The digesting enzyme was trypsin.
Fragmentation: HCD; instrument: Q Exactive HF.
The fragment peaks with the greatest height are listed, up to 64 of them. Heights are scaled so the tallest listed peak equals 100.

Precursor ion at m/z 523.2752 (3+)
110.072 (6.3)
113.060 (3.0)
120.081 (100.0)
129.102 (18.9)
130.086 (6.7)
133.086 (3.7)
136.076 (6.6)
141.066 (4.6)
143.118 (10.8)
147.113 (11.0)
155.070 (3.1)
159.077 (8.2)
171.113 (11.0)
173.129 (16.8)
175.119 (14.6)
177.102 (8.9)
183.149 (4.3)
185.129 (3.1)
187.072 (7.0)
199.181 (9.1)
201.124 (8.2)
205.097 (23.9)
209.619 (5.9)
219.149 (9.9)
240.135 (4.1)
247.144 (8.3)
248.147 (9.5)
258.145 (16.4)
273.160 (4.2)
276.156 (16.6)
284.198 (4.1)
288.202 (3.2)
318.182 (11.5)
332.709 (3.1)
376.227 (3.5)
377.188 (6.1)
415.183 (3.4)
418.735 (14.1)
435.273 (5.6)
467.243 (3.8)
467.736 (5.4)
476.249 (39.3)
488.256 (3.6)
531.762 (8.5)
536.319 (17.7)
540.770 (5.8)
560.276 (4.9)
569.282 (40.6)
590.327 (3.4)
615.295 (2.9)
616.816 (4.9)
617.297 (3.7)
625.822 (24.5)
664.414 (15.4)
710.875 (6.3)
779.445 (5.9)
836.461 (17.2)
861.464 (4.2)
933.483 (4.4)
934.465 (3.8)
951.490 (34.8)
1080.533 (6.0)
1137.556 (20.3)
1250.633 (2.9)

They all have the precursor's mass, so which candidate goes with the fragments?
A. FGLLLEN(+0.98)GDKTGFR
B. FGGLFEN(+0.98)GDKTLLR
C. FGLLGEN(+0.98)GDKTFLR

C = FGLLGEN(+0.98)GDKTFLR.

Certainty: confident
Matched peaks: imm. F (120.081); y10^2 (569.282); y8^2 (476.249); y8 (951.490); y11^2 (625.822); b2 (205.097); y10 (1137.556); y4 (536.319); y7 (836.461); y5 (664.414); y1 (175.119); y7^2 (418.735); b3 (318.182); internal-GL (171.113); internal-GL-28 (143.118); a2 (177.102); y9-18^2 (531.762); internal-GE-28 (159.077); internal-GE (187.072); y13^2 (710.875); y9 (1080.533); y6 (779.445); y9^2 (540.770); y3 (435.273); y8-17^2 (467.736); y11-18^2 (616.816); y10-18^2 (560.276); y8-18 (933.483); internal-GLL (284.198); y8-18^2 (467.243); y8-17 (934.465); internal-LGEN(+0.98) (415.183); y2 (288.202); y5^2 (332.709); y11 (1250.633)